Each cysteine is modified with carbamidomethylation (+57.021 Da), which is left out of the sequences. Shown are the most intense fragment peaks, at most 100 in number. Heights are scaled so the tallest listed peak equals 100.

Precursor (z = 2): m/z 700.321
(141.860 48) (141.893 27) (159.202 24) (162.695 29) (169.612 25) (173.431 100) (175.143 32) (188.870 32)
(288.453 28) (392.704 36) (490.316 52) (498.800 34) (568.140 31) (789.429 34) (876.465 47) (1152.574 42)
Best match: SCFESSPDPELK(+4.03) - 90%
Modified residues: a SILAC label on K12 | Formula: C59H86[2H]4N14O23S | Calculated monoisotopic mass: 1398.6275 Da | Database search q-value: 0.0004 | Observed mass: 1398.627 Da
Ions assigned:
- 490.32: y4
- 789.43: y7
- 876.47: y8
- 1152.57: y10

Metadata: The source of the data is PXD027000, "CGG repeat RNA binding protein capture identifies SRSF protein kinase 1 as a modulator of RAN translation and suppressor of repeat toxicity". Organism: Homo sapiens. Experimental condition: strain: HEK293T; material: cells; extract: FLAG pull-down of PP7-tagged RNA. Protease for the digest: trypsin. Fragmentation by HCD; spectra measured on Orbitrap Fusion.